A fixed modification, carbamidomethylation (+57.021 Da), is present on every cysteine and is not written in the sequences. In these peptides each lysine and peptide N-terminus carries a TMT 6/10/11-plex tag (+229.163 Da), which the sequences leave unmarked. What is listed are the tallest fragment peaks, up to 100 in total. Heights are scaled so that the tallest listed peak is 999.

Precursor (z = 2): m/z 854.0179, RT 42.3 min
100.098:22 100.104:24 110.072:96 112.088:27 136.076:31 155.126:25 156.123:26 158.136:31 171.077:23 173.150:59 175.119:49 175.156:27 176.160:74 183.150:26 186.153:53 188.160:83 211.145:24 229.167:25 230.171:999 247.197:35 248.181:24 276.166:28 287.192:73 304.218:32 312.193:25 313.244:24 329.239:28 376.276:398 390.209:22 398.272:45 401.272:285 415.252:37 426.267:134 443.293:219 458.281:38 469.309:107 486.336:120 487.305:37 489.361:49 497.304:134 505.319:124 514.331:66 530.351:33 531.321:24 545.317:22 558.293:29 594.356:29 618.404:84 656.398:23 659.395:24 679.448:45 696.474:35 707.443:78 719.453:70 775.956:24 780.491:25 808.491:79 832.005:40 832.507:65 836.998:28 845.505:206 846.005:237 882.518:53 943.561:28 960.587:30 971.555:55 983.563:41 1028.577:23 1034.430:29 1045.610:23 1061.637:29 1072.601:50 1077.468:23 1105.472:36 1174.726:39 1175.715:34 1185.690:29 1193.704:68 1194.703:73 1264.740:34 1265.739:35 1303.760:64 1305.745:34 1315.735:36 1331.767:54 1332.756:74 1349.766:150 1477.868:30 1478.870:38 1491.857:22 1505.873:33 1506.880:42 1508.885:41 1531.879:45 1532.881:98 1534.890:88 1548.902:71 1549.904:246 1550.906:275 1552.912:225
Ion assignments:
ion	m/z
y1 +K	376.276
y2 +E	505.319
y3 +L	618.404
y4 +T	719.453
y5 +Y	882.518
y6 +T	983.563
y8 +PL	1193.704
y9 +A	1264.740
b1 +G	287.192
b2 +R	443.293
b3 +A	514.331
b8^2	545.317
y2-H2O	487.305
b2-NH3	426.267
b3-NH3	497.304
b4-NH3	594.356
b5-NH3	707.443
b6-NH3	808.491
b7-NH3	971.555
b8-NH3	1072.601
b9-NH3	1185.690
a3	486.336
p-NH3^2	845.505
internal PLT	312.193
immonium R-NH3	112.088
immonium Y	136.076
whole tag	230.171
p-NH3^2+i	846.005
y8+i	1194.703
y9+i	1265.739
Match: GRAPLTYTLEK (99%)
Elemental formula: C72[13C]8H133N17[15N]2O21 | Calculated monoisotopic mass: 1706.0133 Da | Precursor error: +4.7 ppm | Cleavages seen: 9 of 10 | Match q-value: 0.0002 | Source protein: Myomesin-3 (Myom3, A2ABU4) | Neutral mass: 1706.021 Da | Order taken from the database: P4-L5

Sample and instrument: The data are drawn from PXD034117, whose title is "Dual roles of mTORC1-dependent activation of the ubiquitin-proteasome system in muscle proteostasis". The specimen is from Mus musculus. Enzyme used for proteolysis: trypsin. MS/MS acquired on Q Exactive HF.